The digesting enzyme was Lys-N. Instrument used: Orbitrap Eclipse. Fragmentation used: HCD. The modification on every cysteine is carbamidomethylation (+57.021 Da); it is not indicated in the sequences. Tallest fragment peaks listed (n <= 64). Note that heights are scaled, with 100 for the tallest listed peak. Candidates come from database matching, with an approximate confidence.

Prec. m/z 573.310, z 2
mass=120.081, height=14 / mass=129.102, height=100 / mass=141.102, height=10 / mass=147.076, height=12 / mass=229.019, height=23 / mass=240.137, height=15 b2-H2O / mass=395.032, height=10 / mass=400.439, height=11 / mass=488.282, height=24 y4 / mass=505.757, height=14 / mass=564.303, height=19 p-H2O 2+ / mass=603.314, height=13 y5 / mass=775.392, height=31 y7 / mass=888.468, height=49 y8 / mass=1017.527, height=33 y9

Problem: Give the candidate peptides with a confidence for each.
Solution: KELTADAREL
Chance of being right: 0.99
Other contenders: nothing close

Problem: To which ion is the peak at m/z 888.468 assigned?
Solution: Peak m/z 888.468 -> y8: the last 8 residues (LTADAREL), charge 1+.

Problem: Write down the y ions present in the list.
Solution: y4, y5, y7, y8 and y9.